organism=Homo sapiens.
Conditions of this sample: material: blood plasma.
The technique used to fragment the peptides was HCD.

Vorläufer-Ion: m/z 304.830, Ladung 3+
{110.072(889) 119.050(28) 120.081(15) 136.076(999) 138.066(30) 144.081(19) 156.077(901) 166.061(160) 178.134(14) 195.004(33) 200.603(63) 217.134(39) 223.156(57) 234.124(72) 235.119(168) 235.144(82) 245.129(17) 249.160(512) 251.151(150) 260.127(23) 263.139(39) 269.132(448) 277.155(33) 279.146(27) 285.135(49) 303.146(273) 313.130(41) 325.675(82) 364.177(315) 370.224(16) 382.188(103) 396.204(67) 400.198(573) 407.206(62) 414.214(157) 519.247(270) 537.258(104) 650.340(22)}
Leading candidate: VYIHPFH (99%)
PTMs: none | Calculated monoisotopic mass: 911.4654 Da | Cleavages seen: 6 of 6 | Protein's organism: Homo sapiens | Neutral mass: 911.468 Da
Peak labels: 136.076: Imm-Y, 156.077: y1, 110.072: Imm-H, 400.198: y3, 249.160: int(YI-CO), 269.132: y4^2, 303.146: y2, 519.247: y4-H2O, 235.119: int(HP), 414.214: int(YIH), 251.151: int(IH), 537.258: y4, 382.188: y3-H2O, 325.675: y5^2, 235.144: a2, 200.603: y3^2, 407.206: y6^2, 223.156: int(IH-CO), 285.135: y2-H2O, 263.139: b2, 277.155: int(YI), 138.066: y1-H2O, 650.340: y5, 245.129: b2-H2O, 120.081: Imm-F